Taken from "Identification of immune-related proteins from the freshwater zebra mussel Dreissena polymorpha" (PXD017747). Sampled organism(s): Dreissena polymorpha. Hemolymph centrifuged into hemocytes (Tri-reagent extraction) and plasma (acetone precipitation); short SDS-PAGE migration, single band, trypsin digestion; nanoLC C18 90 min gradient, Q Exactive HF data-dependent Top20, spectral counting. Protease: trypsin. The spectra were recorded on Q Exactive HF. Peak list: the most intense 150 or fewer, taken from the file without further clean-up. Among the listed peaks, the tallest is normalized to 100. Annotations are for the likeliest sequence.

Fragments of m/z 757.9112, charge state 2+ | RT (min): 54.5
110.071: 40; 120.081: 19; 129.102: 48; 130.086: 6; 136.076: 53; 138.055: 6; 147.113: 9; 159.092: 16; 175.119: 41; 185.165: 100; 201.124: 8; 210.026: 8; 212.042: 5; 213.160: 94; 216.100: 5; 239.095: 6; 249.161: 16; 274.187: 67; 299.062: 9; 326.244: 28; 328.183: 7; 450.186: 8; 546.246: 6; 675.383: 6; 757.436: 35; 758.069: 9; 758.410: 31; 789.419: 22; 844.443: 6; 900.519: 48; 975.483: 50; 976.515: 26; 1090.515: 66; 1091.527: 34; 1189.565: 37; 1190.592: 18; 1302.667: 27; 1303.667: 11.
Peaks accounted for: 175.119 y1, 185.165 a2, 213.160 b2, 326.244 b3, 675.383 y6, 789.419 y7, 975.483 y9, 1090.515 y10, 1091.527 y10 isotope, 1189.565 y11, 1302.667 y12, 1303.667 y12 isotope
Peptide candidates:
#1 LVLVDGENGQTITR (99%)
Molecular formula: C64H111N19O23
Precursor mass error: -1.4 ppm
Intensity explained: 50%
Backbone bonds with an ion: 7 of 13
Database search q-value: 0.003
Observed mass: 1513.808 Da